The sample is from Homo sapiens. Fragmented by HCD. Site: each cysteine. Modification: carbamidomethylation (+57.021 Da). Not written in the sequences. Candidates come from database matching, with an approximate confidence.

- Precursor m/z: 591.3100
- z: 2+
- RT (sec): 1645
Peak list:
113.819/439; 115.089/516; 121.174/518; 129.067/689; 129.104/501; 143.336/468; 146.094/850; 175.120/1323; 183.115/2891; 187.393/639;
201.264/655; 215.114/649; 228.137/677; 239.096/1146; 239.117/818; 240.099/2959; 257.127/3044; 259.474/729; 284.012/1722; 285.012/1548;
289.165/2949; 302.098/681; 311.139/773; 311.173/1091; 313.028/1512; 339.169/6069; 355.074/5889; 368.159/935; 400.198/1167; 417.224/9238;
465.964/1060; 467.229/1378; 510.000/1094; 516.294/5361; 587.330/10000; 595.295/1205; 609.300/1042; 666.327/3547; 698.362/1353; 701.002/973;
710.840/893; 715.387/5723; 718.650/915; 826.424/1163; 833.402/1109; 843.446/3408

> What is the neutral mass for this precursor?
1180.605 Da, which is the difference m/z − 1.00728 multiplied by 2.

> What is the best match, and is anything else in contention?
1) (-17.03)-QVQQQAVQNR - high

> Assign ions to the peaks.
y(1) 175.12
a(2) 183.12
VQ internal 228.14
QQ internal 257.13
y(2) 289.17
a(3) 311.17
b(3) 339.17
y(3)-NH3 400.20
y(3) 417.22
b(4) 467.23
y(4) 516.29
y(5) 587.33
b(6) 666.33
y(6)-NH3 698.36
y(6) 715.39
y(7)-NH3 826.42
y(7) 843.45

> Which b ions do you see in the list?
b3, b4 and b6.